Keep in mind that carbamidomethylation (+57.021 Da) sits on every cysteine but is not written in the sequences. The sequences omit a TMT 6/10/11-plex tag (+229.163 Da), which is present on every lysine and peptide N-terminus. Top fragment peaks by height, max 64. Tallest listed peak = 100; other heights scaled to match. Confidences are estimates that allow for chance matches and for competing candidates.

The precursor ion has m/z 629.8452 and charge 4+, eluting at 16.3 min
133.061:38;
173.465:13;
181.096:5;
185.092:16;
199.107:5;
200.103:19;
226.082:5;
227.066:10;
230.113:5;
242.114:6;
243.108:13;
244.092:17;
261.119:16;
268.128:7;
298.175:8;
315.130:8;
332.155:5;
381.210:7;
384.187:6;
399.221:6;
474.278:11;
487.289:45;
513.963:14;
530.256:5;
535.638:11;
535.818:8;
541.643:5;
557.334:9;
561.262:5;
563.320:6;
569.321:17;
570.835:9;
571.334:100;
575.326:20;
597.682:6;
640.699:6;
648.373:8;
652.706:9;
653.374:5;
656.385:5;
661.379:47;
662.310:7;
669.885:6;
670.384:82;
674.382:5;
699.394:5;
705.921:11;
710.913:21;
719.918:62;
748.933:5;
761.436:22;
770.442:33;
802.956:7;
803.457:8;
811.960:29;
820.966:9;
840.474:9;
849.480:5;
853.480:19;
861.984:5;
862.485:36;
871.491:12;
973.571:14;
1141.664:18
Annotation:
| m/z | ion |
|---|---|
| 133.061 | y1 |
| 261.119 | y2 |
| 332.155 | y3 |
| 561.262 | y6 |
| 662.310 | y7 |
| 973.571 | b4 |
| 487.289 | b4^2+ |
| 535.818 | b5^2+ |
| 1141.664 | b6 |
| 571.334 | b6^2+ |
| 670.384 | b8^2+ |
| 719.918 | b9^2+ |
| 770.442 | b10^2+ |
| 820.966 | b11^2+ |
| 871.491 | b12^2+ |
| 243.108 | y2-H2O |
| 244.092 | y2-NH3 |
| 315.130 | y3-NH3 |
| 661.379 | b8-H2O^2+ |
| 710.913 | b9-H2O^2+ |
| 761.436 | b10-H2O^2+ |
| 811.960 | b11-H2O^2+ |
| 862.485 | b12-H2O^2+ |
| 181.096 | int(PT-H2O) |
| 199.107 | int(PT) |
| 200.103 | int(AQ) |
| 230.113 | int(TGA) |
| 298.175 | int(PTV) |
| 399.221 | int(PTVT) |
Call: KEEQPAPTVTTTITTGAAQN 99%
Calculated mass: 2515.3535 Da
Matched intensity: 70%
Backbone bonds with an ion: 13 of 19
Protein match: Uncharacterized protein (CTHT_0021640, G0S3L0)
Protein positions: 149-168
Order not shown by the fragments: K1-Q4, P7-T8, T15-A17

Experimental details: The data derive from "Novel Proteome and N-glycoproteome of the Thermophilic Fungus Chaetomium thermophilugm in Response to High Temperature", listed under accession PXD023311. The sample analysed here came from Thermochaetoides thermophila. Conditions of this sample: strain: CGMCC 3.17990; material: mycelium; medium: CCM medium; time: 3 days growth; temperature: 30, 50 and 55 °C mixed in one TMT set; fraction: 15. The digesting enzyme was trypsin. Peptides were fragmented with HCD and the spectra were recorded on Q Exactive Plus.